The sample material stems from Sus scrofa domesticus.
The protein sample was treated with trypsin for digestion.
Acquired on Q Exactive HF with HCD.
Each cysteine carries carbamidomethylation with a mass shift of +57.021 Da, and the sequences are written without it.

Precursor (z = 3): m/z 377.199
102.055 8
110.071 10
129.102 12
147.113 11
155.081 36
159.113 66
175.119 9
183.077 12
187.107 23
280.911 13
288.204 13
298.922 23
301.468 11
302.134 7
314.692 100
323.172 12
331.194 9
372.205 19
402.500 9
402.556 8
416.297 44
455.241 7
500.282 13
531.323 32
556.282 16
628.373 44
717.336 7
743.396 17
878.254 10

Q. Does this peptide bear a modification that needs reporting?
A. The answer is no.

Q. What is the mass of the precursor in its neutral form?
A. It comes to 1128.575 Da, via (m/z − 1.00728) × 3.

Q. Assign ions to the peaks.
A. 147.11 = y1, 416.30 = y3, 531.32 = y4, 628.37 = y5, 314.69 = y5 2+, 743.40 = y6, 372.21 = y6 2+, 129.10 = y1-H2O, 183.08 = b2-H2O, 102.06 = a1, 159.11 = internal-SV-CO, 187.11 = internal-SV, 302.13 = internal-SVD

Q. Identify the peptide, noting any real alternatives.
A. EASVDPDLRK (confidence 99%)

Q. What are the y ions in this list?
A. y1, y3, y4, y5 and y6.

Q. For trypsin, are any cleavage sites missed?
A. Count: 1. Location: after R9.